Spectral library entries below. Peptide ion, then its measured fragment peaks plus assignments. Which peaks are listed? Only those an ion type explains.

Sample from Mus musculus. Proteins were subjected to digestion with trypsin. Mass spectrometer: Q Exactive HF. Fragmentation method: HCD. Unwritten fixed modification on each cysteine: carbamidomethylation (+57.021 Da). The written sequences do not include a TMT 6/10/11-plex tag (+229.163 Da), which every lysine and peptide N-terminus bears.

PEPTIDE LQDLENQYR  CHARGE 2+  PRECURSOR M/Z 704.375
101.0713	5	immonium Q
112.0872	7	immonium R-NH3
136.0757	11	immonium Y
158.0924	15	y1-NH3
175.1190	31	y1
230.1702	100	tag ion
315.2592	21	a1
343.2542	31	b1
471.3129	6	b2
580.2836	9	y4
586.3398	27	b3
699.4240	10	b4
822.4089	20	y6
828.4659	10	b5
942.5090	6	b6
1065.4958	6	y8
How sure: almost certain

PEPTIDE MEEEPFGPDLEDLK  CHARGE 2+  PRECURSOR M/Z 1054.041
102.0554	6	immonium E
120.0810	12	immonium F
213.0869	7	internal PD
227.1028	4	internal EP
230.1702	100	tag ion
245.0769	7	internal ED
270.1083	4	internal GPD
333.2155	9	a1
361.2104	13	b1
376.2756	41	y1
462.2578	7	a2
489.3599	47	y2
490.2533	24	b2
514.2293	5	internal PFGPD
591.3007	12	a3
604.3875	15	y3
619.2960	33	b3
720.3431	22	a4
733.4296	6	y4
748.3386	37	b4
845.3915	10	b5
846.5134	15	y5
964.4623	7	a6
992.4597	11	b6
1049.4813	7	b7
1058.5919	9	y7
1115.6143	11	y8
1261.5594	8	b9
1359.7366	12	y10
1618.7085	6	b12
How sure: almost certain

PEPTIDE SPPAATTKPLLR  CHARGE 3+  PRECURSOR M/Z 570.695
112.0872	4	immonium R-NH3
158.0925	6	y1-NH3
169.0971	6	internal PA
175.1190	44	y1
183.1492	6	internal PL-CO
195.1129	4	internal PP
211.1440	7	internal PL
230.1702	100	tag ion
240.1343	4	internal PAA
266.1497	6	internal PPA
271.1762	6	y2-NH3
288.2029	4	y2
289.2071	23	a1
317.2021	42	b1
337.1867	4	internal PPAA
414.2549	4	b2
459.3130	4	internal TK
481.3128	5	y4-NH3
498.3399	18	y4
564.8685	6	y8++
582.3452	14	b4
600.3875	8	y9++
606.8713	14	b8++
648.9136	36	y10++
653.3818	9	b5
688.9279	4	y11-NH3++
697.4401	43	y11++
711.9401	5	b10++
799.4865	6	internal PAATTK
956.6456	5	y6
1057.6907	6	y7
1128.7299	7	y8
1199.7673	8	y9
1296.8191	19	y10
How sure: almost certain